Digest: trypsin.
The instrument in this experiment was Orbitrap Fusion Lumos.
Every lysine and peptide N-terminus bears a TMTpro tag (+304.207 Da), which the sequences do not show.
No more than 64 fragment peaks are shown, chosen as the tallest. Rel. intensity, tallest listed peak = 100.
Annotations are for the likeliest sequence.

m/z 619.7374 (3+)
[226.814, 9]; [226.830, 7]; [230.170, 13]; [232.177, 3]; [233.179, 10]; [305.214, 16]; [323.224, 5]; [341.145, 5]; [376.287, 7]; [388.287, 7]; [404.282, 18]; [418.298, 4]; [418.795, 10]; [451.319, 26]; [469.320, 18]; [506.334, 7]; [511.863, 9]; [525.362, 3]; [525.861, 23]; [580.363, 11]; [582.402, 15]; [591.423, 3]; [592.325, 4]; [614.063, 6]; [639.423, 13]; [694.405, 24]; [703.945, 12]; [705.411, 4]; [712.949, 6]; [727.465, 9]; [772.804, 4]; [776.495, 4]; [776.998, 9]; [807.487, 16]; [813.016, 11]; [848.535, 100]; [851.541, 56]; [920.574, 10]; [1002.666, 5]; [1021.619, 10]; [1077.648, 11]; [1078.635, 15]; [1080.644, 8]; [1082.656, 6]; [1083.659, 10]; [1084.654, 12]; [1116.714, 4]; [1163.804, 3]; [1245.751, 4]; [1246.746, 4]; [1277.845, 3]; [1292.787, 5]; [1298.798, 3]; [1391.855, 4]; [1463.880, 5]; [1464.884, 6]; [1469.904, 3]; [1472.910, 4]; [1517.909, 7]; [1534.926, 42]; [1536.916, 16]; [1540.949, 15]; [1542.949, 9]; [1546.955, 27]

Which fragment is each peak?
451.319 y1+ +K
580.363 y2+ +E
694.405 y3+ +N
807.487 y4+ +L
920.574 y5+ +L
1021.619 y6+ +T
727.465 y7++ +K
404.282 b1+ +V
418.795 b2++ +K
469.320 b3++ +T
525.861 b4++ +L
1163.804 b5+ +L
582.402 b5++
1277.845 b6+ +N
639.423 b6++
703.945 b7++ +E
376.287 a1+
614.063 precursor-NH3+++
305.214 tag ion

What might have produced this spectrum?
* VKTLLNEK (confidence 0.99)

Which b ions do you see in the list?
b1, b2, b3, b4, b5, b6 and b7.

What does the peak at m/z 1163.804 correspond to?
Ion b5+ is the peak at m/z 1163.804: the first 5 residues (VKTLL), charge 1+.